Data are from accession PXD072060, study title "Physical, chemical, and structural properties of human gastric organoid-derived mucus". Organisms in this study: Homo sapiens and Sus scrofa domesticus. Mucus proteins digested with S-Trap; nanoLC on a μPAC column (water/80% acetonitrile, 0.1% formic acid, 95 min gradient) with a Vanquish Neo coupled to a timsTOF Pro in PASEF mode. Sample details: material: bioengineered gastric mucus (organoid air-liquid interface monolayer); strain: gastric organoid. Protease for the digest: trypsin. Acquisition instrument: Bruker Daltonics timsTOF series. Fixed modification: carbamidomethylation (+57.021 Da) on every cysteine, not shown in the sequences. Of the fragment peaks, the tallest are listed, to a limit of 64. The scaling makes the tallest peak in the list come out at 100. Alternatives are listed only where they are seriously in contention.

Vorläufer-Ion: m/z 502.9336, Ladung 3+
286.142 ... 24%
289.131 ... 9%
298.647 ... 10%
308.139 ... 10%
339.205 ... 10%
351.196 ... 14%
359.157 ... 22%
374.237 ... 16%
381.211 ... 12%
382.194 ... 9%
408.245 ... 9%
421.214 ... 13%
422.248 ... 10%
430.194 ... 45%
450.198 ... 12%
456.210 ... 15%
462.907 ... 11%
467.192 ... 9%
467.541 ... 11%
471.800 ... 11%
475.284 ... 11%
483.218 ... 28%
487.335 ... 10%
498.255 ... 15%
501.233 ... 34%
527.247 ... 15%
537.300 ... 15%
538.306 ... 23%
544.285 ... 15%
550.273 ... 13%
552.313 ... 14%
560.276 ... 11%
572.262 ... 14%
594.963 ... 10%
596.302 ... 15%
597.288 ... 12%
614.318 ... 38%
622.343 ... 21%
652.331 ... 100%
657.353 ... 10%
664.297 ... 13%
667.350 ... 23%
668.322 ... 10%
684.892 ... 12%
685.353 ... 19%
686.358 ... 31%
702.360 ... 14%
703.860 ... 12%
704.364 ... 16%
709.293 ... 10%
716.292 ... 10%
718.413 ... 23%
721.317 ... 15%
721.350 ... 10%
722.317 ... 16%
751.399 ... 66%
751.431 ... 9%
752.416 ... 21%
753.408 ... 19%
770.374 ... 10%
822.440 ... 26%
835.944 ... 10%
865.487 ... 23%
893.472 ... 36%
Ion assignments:
internal AVD	286.142
b3	359.157
y3	374.237
b4	430.194
b5-H2O	483.218
b5	501.233
y4	537.300
b6-H2O	596.302
b6-NH3	597.288
b6	614.318
y5	652.331
b7-H2O	667.350
b7-NH3	668.322
b7	685.353
y6	751.399
y7	822.440
y8	893.472
Putative peptide: TEQAALAAVDYINK [0.99]
Elemental formula: C66H107N17O23
Error: +4.2 ppm
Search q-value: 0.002
Observed mass: 1505.779 Da
Cleavage: one end was not made by the enzyme
Residues the ladder does not order: T1-Q3, I12-K14